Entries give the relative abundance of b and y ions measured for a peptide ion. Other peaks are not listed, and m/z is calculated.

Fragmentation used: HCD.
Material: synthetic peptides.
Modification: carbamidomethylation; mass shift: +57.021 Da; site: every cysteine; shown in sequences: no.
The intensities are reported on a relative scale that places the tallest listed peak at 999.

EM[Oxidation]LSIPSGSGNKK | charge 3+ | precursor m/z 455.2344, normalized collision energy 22
147.113 19 y1+
223.640 3 y4++
267.156 11 y5++
275.208 4 y2+
277.085 52 b2+
295.666 26 y6++
339.182 14 y7++
387.709 999 y8++
390.169 21 b3+
444.251 239 y9++
446.272 16 y4+
477.201 22 b4+
487.767 582 y10++
533.304 20 y5+
544.309 685 y11++
590.326 79 y6+
617.827 25 y12++
677.358 83 y7+
687.338 20 b6+
774.410 171 y8+
887.495 3 y9+

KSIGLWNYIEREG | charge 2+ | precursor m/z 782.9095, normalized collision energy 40
216.134 250 b2+
329.218 159 b3+
361.183 655 y3+
490.226 197 y4+
499.324 77 b5+
603.310 424 y5+
766.373 340 y6+
880.416 693 y7+
1066.495 999 y8+
1179.579 214 y9+
1236.601 820 y10+
1349.685 192 y11+
1436.717 323 y12+

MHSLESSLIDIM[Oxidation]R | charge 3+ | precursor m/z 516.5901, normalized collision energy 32
175.119 95 y1+
218.123 11 y3++
269.107 234 b2+
275.636 12 y4++
299.636 18 b5++
322.154 83 y2+
332.178 83 y5++
343.152 15 b6++
356.139 117 b3+
386.668 14 b7++
388.720 8 y6++
435.238 272 y3+
469.223 75 b4+
550.265 999 y4+
598.265 216 b5+
663.349 586 y5+
685.297 86 b6+
772.329 229 b7+
776.433 71 y6+
863.466 13 y7+
885.413 156 b8+
1113.525 10 b10+

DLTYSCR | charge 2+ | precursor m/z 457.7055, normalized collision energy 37
175.119 281 y1+
229.118 272 b2+
293.126 24 y4++
330.166 46 b3+
335.150 102 y2+
422.182 718 y3+
585.245 718 y4+
686.293 999 y5+
799.377 5 y6+

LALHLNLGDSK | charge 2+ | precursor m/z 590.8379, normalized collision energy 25
147.113 94 y1+
185.128 256 b2+
234.145 891 y2+
298.213 68 b3+
349.172 53 y3+
406.193 115 y4+
435.271 328 b4+
442.235 793 y8++
474.269 16 b9++
498.777 999 y9++
517.785 9 b10++
519.277 83 y5+
534.296 436 y10++
548.355 249 b5+
633.320 356 y6+
662.398 105 b6+
746.404 566 y7+
775.482 105 b7+
832.504 39 b8+
883.463 448 y8+
947.531 622 b9+
996.547 137 y9+
1034.563 75 b10+
1067.584 26 y10+